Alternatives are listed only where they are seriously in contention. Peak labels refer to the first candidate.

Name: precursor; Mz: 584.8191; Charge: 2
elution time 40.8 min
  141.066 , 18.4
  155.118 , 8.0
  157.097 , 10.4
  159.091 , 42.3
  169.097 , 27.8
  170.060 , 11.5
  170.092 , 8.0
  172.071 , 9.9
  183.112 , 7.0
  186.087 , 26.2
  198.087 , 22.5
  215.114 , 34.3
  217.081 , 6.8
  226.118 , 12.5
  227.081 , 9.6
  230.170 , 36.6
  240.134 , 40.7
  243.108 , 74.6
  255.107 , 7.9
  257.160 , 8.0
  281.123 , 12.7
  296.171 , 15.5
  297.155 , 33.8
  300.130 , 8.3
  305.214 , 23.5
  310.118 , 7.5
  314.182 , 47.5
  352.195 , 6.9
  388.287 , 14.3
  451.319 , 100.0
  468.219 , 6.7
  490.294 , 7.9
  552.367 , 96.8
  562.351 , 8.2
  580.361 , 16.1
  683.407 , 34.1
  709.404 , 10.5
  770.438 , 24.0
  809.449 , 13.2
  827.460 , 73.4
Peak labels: internal GV 157.097, b3 186.087, a4 215.114, b4 243.108, whole tag 305.214, y1 451.319, b7-18 468.219, y2 552.367, y3 683.407, y4 770.438, y5-18 809.449, y5 827.460
Proposed peptides:
- GGAGVGSMTK(tmtpro) - high
Chemical formula: C42[13C]7H86N12[15N]2O16S
Error: -0.5 ppm
Intensity explained: 53%
Bond coverage: 7 of 9
Protein match: Small ribosomal subunit protein eS19 (Rps19, Q9CZX8)
Observed mass: 1167.624 Da
Residues whose order the peaks leave open: G1-A3

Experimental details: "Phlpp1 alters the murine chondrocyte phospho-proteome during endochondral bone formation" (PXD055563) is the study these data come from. The sample under study is from Mus musculus. Protein digestion was performed with trypsin. Instrument used: Orbitrap Fusion Lumos.